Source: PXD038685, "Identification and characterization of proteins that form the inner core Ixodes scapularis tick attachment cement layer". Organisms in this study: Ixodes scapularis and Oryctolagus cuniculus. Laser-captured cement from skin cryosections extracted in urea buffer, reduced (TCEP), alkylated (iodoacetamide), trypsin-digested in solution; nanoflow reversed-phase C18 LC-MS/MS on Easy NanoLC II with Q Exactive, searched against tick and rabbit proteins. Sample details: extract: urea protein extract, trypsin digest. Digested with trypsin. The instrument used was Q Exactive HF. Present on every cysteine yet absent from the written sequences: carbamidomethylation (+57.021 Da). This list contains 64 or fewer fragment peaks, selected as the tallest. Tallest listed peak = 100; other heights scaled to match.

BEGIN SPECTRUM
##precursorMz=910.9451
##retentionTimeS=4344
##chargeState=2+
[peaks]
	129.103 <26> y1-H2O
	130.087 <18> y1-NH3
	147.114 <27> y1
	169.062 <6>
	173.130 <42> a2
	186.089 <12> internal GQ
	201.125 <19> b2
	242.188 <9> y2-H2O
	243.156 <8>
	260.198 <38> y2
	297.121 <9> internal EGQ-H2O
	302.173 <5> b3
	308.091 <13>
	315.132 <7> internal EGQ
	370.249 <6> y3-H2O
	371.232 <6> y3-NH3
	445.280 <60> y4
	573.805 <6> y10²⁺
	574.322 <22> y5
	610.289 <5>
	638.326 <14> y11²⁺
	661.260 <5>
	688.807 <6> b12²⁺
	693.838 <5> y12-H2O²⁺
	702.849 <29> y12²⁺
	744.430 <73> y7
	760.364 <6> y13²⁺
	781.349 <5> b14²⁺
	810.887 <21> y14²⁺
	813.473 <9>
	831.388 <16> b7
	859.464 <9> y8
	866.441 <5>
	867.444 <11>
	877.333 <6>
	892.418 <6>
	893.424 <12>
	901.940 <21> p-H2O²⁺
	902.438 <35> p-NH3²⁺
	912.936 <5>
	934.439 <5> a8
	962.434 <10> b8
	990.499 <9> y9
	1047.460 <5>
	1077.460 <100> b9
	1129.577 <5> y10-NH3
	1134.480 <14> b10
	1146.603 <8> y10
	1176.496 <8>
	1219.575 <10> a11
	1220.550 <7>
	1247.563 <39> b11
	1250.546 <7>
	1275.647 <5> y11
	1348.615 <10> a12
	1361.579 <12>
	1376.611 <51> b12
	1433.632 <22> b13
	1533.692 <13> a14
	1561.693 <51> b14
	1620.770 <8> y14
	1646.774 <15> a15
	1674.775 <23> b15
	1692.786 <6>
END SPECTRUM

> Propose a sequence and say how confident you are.
SITDEERMDGLEGQLK
Estimated confidence: confident, 99%